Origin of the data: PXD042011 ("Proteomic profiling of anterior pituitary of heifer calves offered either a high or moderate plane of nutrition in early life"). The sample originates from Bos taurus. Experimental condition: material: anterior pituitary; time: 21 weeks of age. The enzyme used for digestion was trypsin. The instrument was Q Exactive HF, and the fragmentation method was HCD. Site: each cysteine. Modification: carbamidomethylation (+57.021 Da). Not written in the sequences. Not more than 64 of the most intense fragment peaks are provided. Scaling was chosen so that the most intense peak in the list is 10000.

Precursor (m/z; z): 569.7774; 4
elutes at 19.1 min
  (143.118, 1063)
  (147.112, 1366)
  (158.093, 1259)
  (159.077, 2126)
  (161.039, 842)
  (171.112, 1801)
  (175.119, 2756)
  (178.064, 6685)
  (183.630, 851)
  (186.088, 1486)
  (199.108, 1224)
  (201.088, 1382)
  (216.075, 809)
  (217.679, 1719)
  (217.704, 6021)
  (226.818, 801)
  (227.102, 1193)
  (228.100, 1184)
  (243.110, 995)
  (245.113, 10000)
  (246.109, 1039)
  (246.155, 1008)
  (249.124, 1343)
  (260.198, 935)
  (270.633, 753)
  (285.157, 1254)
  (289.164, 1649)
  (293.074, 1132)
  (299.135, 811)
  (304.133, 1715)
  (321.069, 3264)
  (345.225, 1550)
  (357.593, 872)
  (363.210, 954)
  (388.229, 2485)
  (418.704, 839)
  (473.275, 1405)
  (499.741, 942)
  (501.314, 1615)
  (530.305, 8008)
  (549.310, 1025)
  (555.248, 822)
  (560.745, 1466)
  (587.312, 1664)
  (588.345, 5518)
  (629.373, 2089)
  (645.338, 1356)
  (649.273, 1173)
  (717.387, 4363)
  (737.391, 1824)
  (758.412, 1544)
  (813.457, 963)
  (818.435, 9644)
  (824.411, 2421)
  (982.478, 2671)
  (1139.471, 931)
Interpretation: IGNAEDGAPHKEDEPSVGQVAR (probable)
Theoretical neutral mass: 2275.0829 Da; Residues whose order the peaks leave open: I1-G2, A4-E14, P15-S16
Annotation: a2+ at 143.118, y1-NH3+ at 158.093, b2+ at 171.112, y1+ at 175.119, y2+ at 246.155, b3+ at 285.157, y3+ at 345.225, y4+ at 473.275, y5+ at 530.305, y6+ at 629.373, y8+ at 813.457
Probably co-isolated: CCTESLVNR (2+), giving y2+ at 289.164, b2+ at 321.069, y3+ at 388.229, y4+ at 501.314, y5+ at 588.345, y6+ at 717.387, y7+ at 818.435